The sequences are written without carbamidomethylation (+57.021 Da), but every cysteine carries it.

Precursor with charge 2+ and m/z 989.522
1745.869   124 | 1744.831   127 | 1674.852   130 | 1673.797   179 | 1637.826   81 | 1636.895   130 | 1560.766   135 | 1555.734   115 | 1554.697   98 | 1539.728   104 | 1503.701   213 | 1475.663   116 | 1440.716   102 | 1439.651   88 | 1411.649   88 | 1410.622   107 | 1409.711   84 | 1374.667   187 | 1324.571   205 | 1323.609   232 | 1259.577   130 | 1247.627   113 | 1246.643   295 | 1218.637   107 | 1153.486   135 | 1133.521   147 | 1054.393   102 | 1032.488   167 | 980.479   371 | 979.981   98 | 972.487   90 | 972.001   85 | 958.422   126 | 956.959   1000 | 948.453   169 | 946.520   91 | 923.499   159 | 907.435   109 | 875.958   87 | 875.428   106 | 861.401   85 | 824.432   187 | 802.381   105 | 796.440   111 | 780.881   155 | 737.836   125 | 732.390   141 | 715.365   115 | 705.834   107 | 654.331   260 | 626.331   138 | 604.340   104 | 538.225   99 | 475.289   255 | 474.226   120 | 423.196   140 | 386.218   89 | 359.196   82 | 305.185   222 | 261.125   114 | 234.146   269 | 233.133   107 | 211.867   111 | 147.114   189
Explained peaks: 147.11 [y1 +K] | 234.15 [y2 +S] | 305.19 [y3 +A] | 475.29 [y5 +GL] | 604.34 [y6 +E] | 732.39 [y7 +Q] | 946.52 [y9 +TI] | 386.22 [b4] | 1032.49 [b9] | 1133.52 [b10 +T] | 1246.64 [b11 +I] | 1374.67 [b12 +Q] | 1503.70 [b13 +E] | 1560.77 [b14 +G] | 780.88 [b14²⁺] | 715.37 [y7-NH3] | 907.44 [b17-H2O²⁺] | 1218.64 [a11]
Rank 1: ATGRPECFLTIQEGLASK
Probability: 99%
Calculated mass: 1976.9990 Da | Backbone bonds with an ion: 10 of 17 | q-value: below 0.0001 | Protein match: U3 small nucleolar ribonucleoprotein protein MPP10 (MPHOSPH10, O00566) | Location: 21-38 | Neutral mass: 1977.029 Da

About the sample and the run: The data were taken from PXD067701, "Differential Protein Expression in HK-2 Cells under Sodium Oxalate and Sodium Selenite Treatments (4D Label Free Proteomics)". The sample was taken from Homo sapiens. Human proximal tubular HK-2 cells were exposed to sodium oxalate (with sodium selenite also studied) to investigate oxalate-induced injury and ferroptosis by label-free proteomics. These runs hold untreated HK-2 cells and sodium oxalate-treated cells, three replicates each. Sample conditions: strain: HK-2; material: cells. Proteolysis was carried out with trypsin. Which instrument and fragmentation? Q Exactive and HCD.